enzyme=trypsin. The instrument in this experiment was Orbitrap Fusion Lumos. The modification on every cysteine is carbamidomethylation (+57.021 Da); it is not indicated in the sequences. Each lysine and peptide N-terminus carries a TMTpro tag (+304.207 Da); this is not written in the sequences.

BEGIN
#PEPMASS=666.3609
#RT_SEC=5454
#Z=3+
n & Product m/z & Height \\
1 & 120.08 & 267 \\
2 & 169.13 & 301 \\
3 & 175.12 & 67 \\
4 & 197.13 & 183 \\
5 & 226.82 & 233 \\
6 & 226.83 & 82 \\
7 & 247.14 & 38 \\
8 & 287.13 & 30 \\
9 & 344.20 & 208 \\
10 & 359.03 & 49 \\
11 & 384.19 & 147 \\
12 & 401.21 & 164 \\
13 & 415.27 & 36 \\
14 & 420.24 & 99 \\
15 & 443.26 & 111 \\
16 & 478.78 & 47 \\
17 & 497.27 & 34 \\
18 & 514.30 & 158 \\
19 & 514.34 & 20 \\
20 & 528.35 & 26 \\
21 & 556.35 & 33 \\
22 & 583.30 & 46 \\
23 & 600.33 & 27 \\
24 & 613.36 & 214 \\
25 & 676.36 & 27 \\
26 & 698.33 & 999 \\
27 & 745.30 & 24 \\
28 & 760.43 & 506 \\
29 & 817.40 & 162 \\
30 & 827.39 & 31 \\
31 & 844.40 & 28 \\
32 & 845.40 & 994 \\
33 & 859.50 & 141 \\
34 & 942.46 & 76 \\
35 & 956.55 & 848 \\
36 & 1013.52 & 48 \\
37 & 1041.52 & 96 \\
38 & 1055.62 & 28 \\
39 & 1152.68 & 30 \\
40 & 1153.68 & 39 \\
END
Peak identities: y1 +R = 175.12, y3 +PE = 401.21, y4 +L = 514.30, y5 +V = 613.36, y6 +F = 760.43, y7 +V = 859.50, y8 +P = 956.55, y8(2+) = 478.78, y9 +V = 1055.62, y10 +P = 1152.68, b1 +D = 420.24, b2 +Y = 583.30, b3 +D = 698.33, b4 +F = 845.40, b5 +P = 942.46, b6 +V = 1041.52, y2-NH3 = 287.13, y3-NH3 = 384.19, y4-NH3 = 497.27, b4-H2O = 827.39, a4 = 817.40, a6 = 1013.52, int(PV-CO) = 169.13, int(PV) = 197.13, int(VF) = 247.14, int(FPV) = 344.20, int(VPVF) = 443.26, int(PVFVL) = 556.35, immonium F = 120.08, y10 isotope = 1153.68
Proposed sequence: DYDFPVPVFVLPER
Confidence in the match: very high, 99%
Chemical formula: C90[13C]7H142N18[15N]2O25
Monoisotopic mass: 1996.0631 Da
Mass error: -1.1 ppm
Stretches of unproven order: P12-E13